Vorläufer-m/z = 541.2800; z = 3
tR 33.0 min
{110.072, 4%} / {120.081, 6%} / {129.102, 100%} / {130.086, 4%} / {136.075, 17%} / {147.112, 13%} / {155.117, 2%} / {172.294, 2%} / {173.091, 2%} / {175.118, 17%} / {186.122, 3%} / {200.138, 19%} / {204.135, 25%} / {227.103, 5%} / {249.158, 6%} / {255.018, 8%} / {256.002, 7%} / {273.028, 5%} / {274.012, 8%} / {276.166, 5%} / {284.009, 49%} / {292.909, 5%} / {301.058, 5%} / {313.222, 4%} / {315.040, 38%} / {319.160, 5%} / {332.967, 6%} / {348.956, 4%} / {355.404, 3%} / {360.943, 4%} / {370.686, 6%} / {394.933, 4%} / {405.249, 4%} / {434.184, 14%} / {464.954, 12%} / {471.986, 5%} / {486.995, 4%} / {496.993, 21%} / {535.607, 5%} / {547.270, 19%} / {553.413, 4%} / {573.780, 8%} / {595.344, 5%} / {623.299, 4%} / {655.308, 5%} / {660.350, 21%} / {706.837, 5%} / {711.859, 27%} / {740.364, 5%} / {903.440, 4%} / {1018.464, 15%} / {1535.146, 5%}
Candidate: [+43.0058]-RLYKDDQLLDDGK - 0.90
Mods: carbamylation on the N-terminus | Elemental formula: C69H112N20O25 | Theoretical neutral mass: 1620.8107 Da | Mass error: +4.6 ppm | Matched intensity: 50% | Protein match: Elongin-B (ELOB, Q15370) | Position in protein: 43-55 | Taxon: Homo sapiens
Labelled peaks:
129.10: y1-H2O
130.09: y1-NH3
136.08: Y immonium
147.11: y1
186.12: y2-H2O
204.14: y2
319.16: y3
405.25: int LYK
434.18: y4
535.61: precursor-NH3^3
547.27: y5
573.78: y10^2
655.31: y11^2
660.35: y6
711.86: y12^2
903.44: y8
1018.46: y9

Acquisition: Source species: Homo sapiens. The peptide ions were fragmented by HCD.